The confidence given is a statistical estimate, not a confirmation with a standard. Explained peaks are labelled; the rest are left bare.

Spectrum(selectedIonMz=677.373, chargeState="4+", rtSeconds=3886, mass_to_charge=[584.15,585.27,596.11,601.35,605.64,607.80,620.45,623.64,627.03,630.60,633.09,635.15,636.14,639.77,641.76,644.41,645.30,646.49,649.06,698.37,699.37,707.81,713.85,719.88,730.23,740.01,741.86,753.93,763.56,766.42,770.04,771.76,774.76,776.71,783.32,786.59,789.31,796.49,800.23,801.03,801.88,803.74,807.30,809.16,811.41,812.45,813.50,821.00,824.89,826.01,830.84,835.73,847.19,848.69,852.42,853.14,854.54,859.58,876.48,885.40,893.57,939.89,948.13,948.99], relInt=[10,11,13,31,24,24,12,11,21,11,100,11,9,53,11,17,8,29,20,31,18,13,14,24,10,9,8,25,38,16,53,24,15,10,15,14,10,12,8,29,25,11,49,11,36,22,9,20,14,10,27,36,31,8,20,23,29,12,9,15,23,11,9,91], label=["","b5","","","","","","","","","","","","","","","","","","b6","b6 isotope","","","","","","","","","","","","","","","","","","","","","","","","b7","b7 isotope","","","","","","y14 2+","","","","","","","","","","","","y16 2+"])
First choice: DRLAELIPEKQAEIKKFRAEHGQ
Confidence: confident
Formula: C119H196N36O36; Calculated mass: 2705.4613 Da; Intensity explained: 18%; Bonds covered: 4 of 22; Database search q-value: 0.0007; Protein match: Probable citrate synthase, mitochondrial (cit1, Q10306); Residues: 54-76; Species: Schizosaccharomyces pombe; Measured neutral mass: 2705.463 Da; Stretches of unproven order: D1-E5, P8-E9, K10-Q23

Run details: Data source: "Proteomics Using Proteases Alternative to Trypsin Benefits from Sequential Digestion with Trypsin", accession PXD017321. Sample species: Schizosaccharomyces pombe OY26. The sample: strain: oy26; material: whole cell lysate; extract: in-gel digest with AspN. Proteins were cut into peptides with Asp-N. The peptide ions were fragmented by CID; the mass spectrometer was LTQ Orbitrap Elite. Expect fragment mass errors of up to 0.5 m/z.